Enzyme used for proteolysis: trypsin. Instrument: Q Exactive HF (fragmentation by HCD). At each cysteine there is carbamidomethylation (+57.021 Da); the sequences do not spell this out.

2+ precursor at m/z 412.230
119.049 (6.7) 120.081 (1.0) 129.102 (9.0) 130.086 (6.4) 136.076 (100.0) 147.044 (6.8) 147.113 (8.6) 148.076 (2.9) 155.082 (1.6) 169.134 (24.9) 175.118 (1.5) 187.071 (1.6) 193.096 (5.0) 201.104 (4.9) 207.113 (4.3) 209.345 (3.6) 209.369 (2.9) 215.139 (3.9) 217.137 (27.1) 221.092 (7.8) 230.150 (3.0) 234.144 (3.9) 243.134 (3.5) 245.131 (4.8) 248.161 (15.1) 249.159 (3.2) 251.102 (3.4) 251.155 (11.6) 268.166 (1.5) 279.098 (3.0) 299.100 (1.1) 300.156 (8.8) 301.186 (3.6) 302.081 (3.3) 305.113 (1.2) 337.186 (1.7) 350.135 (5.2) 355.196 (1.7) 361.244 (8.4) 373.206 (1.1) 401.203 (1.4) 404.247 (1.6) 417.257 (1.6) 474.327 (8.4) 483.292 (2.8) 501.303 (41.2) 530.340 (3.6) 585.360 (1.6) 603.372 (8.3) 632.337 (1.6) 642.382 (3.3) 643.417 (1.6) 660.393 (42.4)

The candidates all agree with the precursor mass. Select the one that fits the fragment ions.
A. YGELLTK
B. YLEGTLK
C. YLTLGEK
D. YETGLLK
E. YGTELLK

YGELLTK, candidate A. Tally of matched b and y ions: 8 for A, 3 for B, 2 for C, 2 for D and 4 for E.

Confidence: 0.99
Explained peaks: 147.113 is y_1 | 248.161 is y_2 | 361.244 is y_3 | 474.327 is y_4 | 603.372 is y_5 | 660.393 is y_6 | 221.092 is b_2 | 350.135 is b_3 | 129.102 is y_1-18 | 130.086 is y_1-17 | 230.150 is y_2-18 | 585.360 is y_5-18 | 642.382 is y_6-18 | 193.096 is a_2 | 187.071 is internal GE | 215.139 is internal LT | 243.134 is internal EL | 300.156 is internal GEL | 136.076 is Y immonium